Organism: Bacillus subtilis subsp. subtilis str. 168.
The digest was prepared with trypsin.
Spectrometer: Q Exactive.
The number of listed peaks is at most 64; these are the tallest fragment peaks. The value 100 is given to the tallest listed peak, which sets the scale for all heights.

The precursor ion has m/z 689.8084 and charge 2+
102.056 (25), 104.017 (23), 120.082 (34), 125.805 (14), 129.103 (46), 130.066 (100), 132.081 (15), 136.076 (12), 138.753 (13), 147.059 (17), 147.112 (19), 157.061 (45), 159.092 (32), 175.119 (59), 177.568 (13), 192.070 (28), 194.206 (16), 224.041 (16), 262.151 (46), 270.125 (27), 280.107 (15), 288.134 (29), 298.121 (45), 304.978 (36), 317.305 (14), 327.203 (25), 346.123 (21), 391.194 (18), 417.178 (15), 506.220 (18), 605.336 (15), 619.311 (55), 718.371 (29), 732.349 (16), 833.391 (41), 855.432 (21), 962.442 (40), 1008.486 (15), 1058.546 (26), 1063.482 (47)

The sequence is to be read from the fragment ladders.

For precursor m/z 689.8084 and charge 2+: neutral mass 1377.602 Da.

y series read C-terminus first; origin at water plus a proton (19.018):
y1 175.119: +156.101 = R
y2 262.151: +87.032 = S
y3 391.194: +129.043 = E
y4 506.220: +115.026 = D
y5 619.311: +113.091 = L/I
y6 718.371: +99.060 = V
y7 833.391: +115.020 = D
y8 962.442: +129.051 = E
y9 1063.482: +101.040 = T
Difference between MH+ and the last y ion: 315.13 = a mass that would fit E + W

From these steps alone: [315.13]TEDVLDESR. Mass does not tell L from I, so L stands for either.

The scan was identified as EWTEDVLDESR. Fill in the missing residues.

315.13 = EW (calculated 315.122)
The whole peptide comes to 1377.605 Da, against 1377.602 measured.

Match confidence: confident
Ions assigned: 175.12: y1, 619.31: y5, 1063.48: y9, 262.15: y2, 298.12: b2-18, 833.39: y7, 962.44: y8, 159.09: W immonium, 288.13: a2, 718.37: y6, 102.06: a1, 346.12: TED internal, 391.19: y3, 506.22: y4, 417.18: b3